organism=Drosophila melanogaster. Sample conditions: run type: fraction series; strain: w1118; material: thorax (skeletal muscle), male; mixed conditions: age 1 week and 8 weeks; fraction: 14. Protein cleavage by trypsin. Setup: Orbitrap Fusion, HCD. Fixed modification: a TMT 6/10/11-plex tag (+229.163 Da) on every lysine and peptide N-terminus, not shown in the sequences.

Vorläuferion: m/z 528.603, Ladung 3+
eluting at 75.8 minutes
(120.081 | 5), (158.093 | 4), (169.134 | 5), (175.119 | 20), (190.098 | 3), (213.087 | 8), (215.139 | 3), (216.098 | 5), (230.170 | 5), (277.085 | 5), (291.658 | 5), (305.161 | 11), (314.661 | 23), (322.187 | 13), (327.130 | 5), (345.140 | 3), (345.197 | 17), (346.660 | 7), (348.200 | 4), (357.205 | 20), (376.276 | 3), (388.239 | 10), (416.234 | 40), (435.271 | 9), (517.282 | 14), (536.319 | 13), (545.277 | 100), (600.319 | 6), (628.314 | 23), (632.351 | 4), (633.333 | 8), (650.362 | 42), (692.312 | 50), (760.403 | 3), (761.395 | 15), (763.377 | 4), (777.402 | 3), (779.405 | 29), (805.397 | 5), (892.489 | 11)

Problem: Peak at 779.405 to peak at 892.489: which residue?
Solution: Difference 113.084, in line with leucine or isoleucine (L/I) (residue mass 113.084).

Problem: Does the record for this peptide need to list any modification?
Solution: Yes. Modification entry: oxidation on M4.

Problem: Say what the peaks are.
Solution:
120.08  imm. F
158.09  y1-NH3
175.12  y1
215.14  internal TL
216.10  internal NT
230.17  whole tag
277.09  internal EM[Oxidation]
305.16  y2-NH3
322.19  y2
327.13  internal ENT-H2O
345.14  internal ENT
345.20  b1
388.24  a2
416.23  b2
435.27  y3
517.28  a3
536.32  y4
545.28  b3
628.31  b4-CH4SO
632.35  y5-H2O
633.33  y5-NH3
650.36  y5
692.31  b4
761.40  y6-H2O
777.40  a5
779.41  y6
805.40  b5
892.49  y7

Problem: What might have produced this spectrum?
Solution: DAEM[Oxidation]IENTLFR
Conf.: 0.99

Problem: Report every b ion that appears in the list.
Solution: b1, b2, b3, b4 and b5.

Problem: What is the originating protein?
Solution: Protein Obscurin (Obsc, A8DYP0), residues 1131 to 1141.

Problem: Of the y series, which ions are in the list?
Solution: y1, y2, y3, y4, y5, y6 and y7.